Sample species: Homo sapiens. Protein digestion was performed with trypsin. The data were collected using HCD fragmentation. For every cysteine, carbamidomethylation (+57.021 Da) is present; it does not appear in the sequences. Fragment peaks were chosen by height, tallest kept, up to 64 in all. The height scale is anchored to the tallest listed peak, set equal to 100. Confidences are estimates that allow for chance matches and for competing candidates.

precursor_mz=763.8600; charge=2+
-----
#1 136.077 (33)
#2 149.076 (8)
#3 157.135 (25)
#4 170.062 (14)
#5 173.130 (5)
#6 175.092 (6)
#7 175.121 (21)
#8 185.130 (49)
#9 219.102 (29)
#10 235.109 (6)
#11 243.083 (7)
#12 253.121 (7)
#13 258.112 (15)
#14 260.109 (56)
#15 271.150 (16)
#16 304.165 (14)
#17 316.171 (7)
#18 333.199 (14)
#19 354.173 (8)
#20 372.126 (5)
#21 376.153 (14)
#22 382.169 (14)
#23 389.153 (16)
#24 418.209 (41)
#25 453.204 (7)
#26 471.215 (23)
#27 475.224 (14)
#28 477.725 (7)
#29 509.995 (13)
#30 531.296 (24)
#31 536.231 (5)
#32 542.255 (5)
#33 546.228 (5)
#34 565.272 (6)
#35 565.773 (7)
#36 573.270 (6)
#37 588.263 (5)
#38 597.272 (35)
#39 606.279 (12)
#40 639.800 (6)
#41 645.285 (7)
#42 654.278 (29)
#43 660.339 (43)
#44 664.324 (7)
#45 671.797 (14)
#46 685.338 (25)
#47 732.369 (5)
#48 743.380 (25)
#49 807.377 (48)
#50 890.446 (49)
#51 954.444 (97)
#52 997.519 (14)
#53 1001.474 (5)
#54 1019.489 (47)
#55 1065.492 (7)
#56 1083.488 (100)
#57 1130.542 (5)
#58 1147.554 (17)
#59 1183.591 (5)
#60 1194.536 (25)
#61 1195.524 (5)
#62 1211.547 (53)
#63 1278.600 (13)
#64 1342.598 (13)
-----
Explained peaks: 157.14 -> a2, 175.12 -> y1, 185.13 -> b2, 258.11 -> internal-QE, 260.11 -> internal-MQ, 304.17 -> y2, 316.17 -> b3, 389.15 -> internal-MQE, 418.21 -> y3, 477.73 -> y7^2, 531.30 -> y4, 542.26 -> y8^2, 573.27 -> b5, 597.27 -> y9-H2O^2, 606.28 -> y9^2, 639.80 -> y10-CH4SO^2, 660.34 -> y5, 671.80 -> y10^2, 743.38 -> y6-CH4SO, 807.38 -> y6, 890.45 -> y7-CH4SO, 954.44 -> y7, 1019.49 -> y8-CH4SO, 1065.49 -> y8-H2O, 1083.49 -> y8, 1147.55 -> y9-CH4SO, 1194.54 -> y9-NH3, 1211.55 -> y9, 1342.60 -> y10
Rank 1: LAMQEFM(+15.99)EINER (secure, 99%)
Mass error: +9.8 ppm; From protein: Serine/threonine-protein kinase MRCK alpha (CDC42BPA, Q5VT25); Organism: Homo sapiens; Neutral mass: 1525.705 Da; Order not fixed by the main ion series: L1-A2